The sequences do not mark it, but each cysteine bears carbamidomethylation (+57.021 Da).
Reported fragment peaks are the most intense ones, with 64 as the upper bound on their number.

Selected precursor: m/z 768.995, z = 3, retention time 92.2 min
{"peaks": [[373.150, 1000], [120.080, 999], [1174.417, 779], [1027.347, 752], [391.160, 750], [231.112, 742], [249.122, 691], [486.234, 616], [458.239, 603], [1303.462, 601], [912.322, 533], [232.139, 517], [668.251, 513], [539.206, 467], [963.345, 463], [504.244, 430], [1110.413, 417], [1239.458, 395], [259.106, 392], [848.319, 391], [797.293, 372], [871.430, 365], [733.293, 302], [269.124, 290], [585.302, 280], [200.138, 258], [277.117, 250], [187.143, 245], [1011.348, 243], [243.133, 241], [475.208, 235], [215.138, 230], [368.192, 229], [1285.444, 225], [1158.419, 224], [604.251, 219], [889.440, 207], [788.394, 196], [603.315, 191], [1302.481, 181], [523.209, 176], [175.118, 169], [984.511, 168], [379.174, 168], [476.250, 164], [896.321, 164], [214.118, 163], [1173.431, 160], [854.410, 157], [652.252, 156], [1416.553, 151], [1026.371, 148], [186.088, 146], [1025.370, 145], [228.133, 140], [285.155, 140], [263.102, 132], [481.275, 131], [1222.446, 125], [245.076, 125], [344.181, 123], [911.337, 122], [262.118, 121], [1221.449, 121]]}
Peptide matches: no confident match

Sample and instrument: Proteolytic enzyme: trypsin. Which instrument? Orbitrap Fusion Lumos.